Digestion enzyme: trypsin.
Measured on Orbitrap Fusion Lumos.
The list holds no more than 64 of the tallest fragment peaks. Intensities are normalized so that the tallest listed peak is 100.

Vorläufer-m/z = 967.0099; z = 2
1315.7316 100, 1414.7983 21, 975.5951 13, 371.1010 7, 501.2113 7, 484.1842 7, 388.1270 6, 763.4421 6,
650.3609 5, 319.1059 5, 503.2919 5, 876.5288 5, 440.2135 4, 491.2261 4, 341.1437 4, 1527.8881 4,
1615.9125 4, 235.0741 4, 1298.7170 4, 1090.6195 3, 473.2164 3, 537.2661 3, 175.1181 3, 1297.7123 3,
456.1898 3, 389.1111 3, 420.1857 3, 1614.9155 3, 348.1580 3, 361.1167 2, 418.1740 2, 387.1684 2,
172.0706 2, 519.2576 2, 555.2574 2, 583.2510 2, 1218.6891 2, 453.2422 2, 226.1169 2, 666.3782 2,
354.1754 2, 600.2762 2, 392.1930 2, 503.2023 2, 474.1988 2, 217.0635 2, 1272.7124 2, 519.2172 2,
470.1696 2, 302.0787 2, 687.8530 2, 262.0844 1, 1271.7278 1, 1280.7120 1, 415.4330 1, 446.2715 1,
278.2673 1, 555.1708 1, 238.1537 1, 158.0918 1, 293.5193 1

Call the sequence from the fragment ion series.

Converting the precursor at m/z 967.0099 (2+) to neutral mass gives 1932.005 Da.

y series, C-terminal residue first, counted from water plus a proton (19.018):
y1 175.1181: +156.1003 = R
y ion 446.2715: +271.1534 = a gap that this step does not resolve
y ion 503.2919: +57.0204 = G
y ion 650.3609: +147.0690 = F
y ion 763.4421: +113.0812 = L/I
y ion 876.5288: +113.0867 = L/I
y ion 975.5951: +99.0663 = V
y ion 1090.6195: +115.0244 = D
y ion 1218.6891: +128.0696 = Q
y ion 1315.7316: +97.0425 = P
y ion 1414.7983: +99.0667 = V
y ion 1527.8881: +113.0898 = L/I
y ion 1614.9155: +87.0274 = S
Interval from the last y ion to the full peptide (MH+): 318.10 = a gap that this step does not resolve

b ions read from the N-terminal end; the starting point is a proton (1.007):
b2 172.0706: +171.0633 = maybe G + N; order not shown
b3 319.1059: +147.0353 = M(+15.99)
b5 519.2172: +200.1113 = maybe L/I + S, or T + V; order not shown

Result: {171.0633}M(ox)SLVPQDVLLFG{271.1534}R, incomplete where a mass is shown. Read L as L or I.

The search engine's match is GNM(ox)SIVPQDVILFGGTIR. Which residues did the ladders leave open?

171.0633 Da is GN, whose residues add up to 171.064.
271.1534 Da is GTI, whose residues add up to 271.153.
Whole peptide: calculated 1932.014 Da, measured 1932.005.

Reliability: 99%
What each peak is:
* 175.1181 = y1
* 446.2715 = y4
* 503.2919 = y5
* 650.3609 = y6
* 763.4421 = y7
* 876.5288 = y8
* 975.5951 = y9
* 1090.6195 = y10
* 1218.6891 = y11
* 1315.7316 = y12
* 1414.7983 = y13
* 1527.8881 = y14
* 1614.9155 = y15
* 172.0706 = b2
* 319.1059 = b3
* 519.2172 = b5
* 158.0918 = y1-17
* 1297.7123 = y12-18
* 1298.7170 = y12-17
* 302.0787 = b3-17
* 388.1270 = b4-18
* 389.1111 = b4-17
* 501.2113 = b5-18
* 600.2762 = b6-18
* 491.2261 = a5
* 217.0635 = int M(ox)S-18
* 226.1169 = int PQ
* 235.0741 = int M(ox)S
* 262.0844 = int NM(ox)
* 341.1437 = int PQD
* 348.1580 = int M(ox)SI
* 440.2135 = int VPQD
* 666.3782 = int PQDVIL
* 1615.9125 = y15+i